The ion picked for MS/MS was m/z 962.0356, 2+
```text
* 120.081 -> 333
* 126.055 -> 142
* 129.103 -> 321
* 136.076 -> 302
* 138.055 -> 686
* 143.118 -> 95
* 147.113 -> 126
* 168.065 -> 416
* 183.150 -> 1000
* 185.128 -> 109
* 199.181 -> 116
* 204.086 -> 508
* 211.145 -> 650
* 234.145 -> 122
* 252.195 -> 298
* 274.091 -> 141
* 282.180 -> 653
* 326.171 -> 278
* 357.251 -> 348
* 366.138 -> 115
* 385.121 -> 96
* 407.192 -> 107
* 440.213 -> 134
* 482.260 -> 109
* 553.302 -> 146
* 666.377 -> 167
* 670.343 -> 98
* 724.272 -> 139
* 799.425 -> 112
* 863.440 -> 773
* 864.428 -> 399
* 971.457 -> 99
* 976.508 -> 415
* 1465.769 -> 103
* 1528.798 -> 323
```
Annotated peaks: 120.081: immonium F | 129.103: y1-H2O | 147.113: y1 | 185.128: b2 | 282.180: b3 | 326.171: internal PLD | 357.251: y3 | 440.213: internal PLDN | 666.377: internal PLDNIL | 863.440: y7 | 976.508: y8 | 1528.798: y13
Best hit: LAPLPLDNILPFM[+15.9949]DPLK
Assignment confidence: probable
Modified residues: oxidation on M13
Molecular formula: C91H147N19O24S
Calculated monoisotopic mass: 1922.0587 Da
Explained intensity: 40%
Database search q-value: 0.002
Protein: Secretoglobin family 3A member 2 (SCGB3A2, Q96PL1)
Protein positions: 34-50
Observed mass: 1922.057 Da
Order not shown by the fragments: L1-A2, P5-I9, P11-D14, P15-L16

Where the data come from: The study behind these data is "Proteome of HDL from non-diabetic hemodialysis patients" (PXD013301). The sample was sourced from Homo sapiens. Experimental condition: material: HDL from plasma; clinical group: healthy control (potential kidney donor). Protease: trypsin. The instrument in this experiment was Q Exactive.